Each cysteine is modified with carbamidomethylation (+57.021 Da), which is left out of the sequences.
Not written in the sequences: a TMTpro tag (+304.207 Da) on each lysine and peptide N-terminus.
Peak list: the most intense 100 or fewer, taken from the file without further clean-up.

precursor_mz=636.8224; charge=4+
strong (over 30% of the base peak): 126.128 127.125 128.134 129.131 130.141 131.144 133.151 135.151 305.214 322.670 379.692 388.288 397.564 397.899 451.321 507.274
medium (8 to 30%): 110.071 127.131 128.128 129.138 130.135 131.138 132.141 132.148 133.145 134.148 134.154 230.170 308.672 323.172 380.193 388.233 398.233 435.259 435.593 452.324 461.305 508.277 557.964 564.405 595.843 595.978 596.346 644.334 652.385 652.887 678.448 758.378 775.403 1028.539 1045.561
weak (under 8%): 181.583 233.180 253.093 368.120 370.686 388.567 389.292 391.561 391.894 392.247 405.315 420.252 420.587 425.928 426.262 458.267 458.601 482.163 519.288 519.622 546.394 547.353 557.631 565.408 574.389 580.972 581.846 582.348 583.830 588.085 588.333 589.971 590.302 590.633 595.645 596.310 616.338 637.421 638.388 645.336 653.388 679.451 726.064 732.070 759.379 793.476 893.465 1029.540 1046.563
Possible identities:
1) SDHNKLS[Phospho]S[Phospho]NDNIK, probability 99%
Modified residues: phosphorylation on S7 and phosphorylation on S8
Chemical formula: C83[13C]21H175N23[15N]6O39P2
Precursor error: +0.0 ppm
Share of listed intensity explained: 80%
Bond coverage: 10 of 12
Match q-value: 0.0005
Protein match: CSC1-like protein, putative (PF3D7_1250200, Q8I4T2)
Residues: 337-349
Protein's organism: Plasmodium falciparum
Neutral mass: 2543.260 Da
Peaks accounted for: 110.07 H immonium | 126.13 tag reporter | 127.13 tag reporter | 127.13 tag reporter | 128.13 tag reporter | 128.13 tag reporter | 129.13 tag reporter | 129.14 tag reporter | 130.14 tag reporter | 130.14 tag reporter | 131.14 tag reporter | 131.14 tag reporter | 132.14 tag reporter | 132.15 tag reporter | 133.15 tag reporter | 133.15 tag reporter | 134.15 tag reporter | 134.15 tag reporter | 135.15 tag reporter | 253.09 DH internal | 305.21 intact tag | 322.67 b3++ | 323.17 b3++ isotope | 370.69 b4-H2O++ | 379.69 b4++ | 380.19 b4++ isotope | 388.23 y4-H2O++ | 392.25 b1 | 397.56 b5+++ | 397.90 b5+++ isotope | 398.23 b5+++ 2nd isotope | 435.26 b6+++ | 435.59 b6+++ isotope | 451.32 y1 | 452.32 y1 isotope | 507.27 b2 | 508.28 b2 isotope | 546.39 y2-H2O | 547.35 NK internal | 564.41 y2 | 565.41 y2 isotope | 595.84 b5++ | 596.35 b5++ isotope | 616.34 a3 | 644.33 b3 | 645.34 b3 isotope | 652.39 b6++ | 652.89 b6++ isotope | 653.39 b6++ 2nd isotope | 678.45 y3 | 679.45 y3 isotope | 758.38 b4 | 759.38 b4 isotope | 793.48 y4

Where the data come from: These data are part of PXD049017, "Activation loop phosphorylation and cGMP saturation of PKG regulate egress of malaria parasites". Sample origin: Plasmodium falciparum 3D7. Saponin-lysed schizonts, urea extraction, LysC/trypsin digestion, TMTpro 18-plex labelling, SMOAC (TiO2 and Fe-NTA) phosphopeptide enrichment, high-pH reversed-phase fractionation; nanoLC on 50 cm EASY-Spray column, Orbitrap DDA with HCD MS2 and SPS MS3. Recorded for this sample: strain: 3D7; material: schizonts; treatment: compound 2 for 2 h then washout for 15 min; extract: phosphopeptides (SMOAC TiO2 and Fe-NTA), high pH reversed-phase fraction; tmt mix: PKG-GFP control, pkg T695A and pkg T695E lines (rapamycin treated), 3 biological x 2 technical replicates; fraction: 4. The proteins had been digested by trypsin. The peptide ions were fragmented by HCD; the mass spectrometer was Orbitrap Eclipse.